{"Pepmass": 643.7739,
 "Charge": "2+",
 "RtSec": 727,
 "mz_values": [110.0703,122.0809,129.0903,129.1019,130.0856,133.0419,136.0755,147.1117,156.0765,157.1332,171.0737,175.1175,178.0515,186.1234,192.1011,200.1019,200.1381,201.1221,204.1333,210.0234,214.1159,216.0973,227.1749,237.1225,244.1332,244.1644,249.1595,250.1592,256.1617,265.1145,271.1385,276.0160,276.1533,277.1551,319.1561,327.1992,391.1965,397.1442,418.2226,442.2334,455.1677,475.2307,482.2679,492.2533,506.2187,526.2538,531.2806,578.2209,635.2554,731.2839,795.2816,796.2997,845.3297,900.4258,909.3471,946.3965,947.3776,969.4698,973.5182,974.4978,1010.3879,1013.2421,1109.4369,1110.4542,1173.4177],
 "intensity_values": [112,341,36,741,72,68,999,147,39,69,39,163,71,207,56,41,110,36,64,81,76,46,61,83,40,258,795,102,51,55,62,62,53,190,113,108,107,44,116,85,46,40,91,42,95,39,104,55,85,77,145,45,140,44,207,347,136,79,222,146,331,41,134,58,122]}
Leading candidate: IYTNC[+57.0215]EDM[+15.9949]PK, 0.99
Modified residues: carbamidomethylation on C5 and oxidation on M8
Error: +1.1 ppm
Bonds covered: 7 of 9
Residues whose order the peaks leave open: I1-Y2, C5-E6
Assignments: [(136.0755, "Imm-Y"), (249.1595, "a_2"), (129.1019, "y_1-H2O"), (1010.3879, "y_8"), (244.1644, "y_2"), (909.3471, "y_7"), (277.1551, "b_2"), (147.1117, "y_1"), (327.1992, "y_3-CH4SO"), (391.1965, "y_3"), (506.2187, "y_4"), (635.2554, "precursor-NH3^2"), (130.0856, "y_1-NH3"), (133.0419, "Imm-C(cam)"), (578.2209, "y_9-H2O^2"), (455.1677, "y_7^2"), (492.2533, "b_4")]

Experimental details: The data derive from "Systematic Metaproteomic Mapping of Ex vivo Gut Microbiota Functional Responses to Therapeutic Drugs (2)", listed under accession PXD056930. Recorded for this sample: organism: human gut metagenome; material: feces (ex vivo cultured gut microbiota). The proteins underwent trypsin digestion. Instrument and fragmentation method: Orbitrap Exploris 480, HCD.